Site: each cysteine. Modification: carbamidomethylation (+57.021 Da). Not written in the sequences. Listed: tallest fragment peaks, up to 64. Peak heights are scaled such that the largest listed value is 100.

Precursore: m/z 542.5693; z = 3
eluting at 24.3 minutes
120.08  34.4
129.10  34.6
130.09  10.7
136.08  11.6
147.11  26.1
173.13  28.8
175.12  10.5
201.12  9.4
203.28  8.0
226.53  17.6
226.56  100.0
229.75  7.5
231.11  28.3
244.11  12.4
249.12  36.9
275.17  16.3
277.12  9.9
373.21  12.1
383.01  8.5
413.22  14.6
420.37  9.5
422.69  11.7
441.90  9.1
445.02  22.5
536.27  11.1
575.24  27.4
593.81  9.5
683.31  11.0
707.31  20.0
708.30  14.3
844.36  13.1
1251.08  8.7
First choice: EFTVSAM(+15.99)HGDMEQK (fairly confident, 90%)
Molecular formula: C67H104N18O25S2; Calculated monoisotopic mass: 1624.6861 Da; Intensity explained: 40%; Precursor neutral mass: 1624.686 Da
Identified fragments: y1 at 147.11, y2 at 275.17, y6 at 707.31, y7 at 844.36, y7(2+) at 422.69, y10(2+) at 575.24, b2 at 277.12, y1-H2O at 129.10, y1-NH3 at 130.09, a2 at 249.12, immonium F at 120.08

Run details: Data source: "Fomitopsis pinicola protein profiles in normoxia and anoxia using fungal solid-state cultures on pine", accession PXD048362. Sample source (organism): Fomitopsis pinicola. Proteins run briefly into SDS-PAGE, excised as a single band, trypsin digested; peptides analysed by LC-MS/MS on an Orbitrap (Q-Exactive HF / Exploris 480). Protein cleavage by trypsin. The instrument was Orbitrap Exploris 480.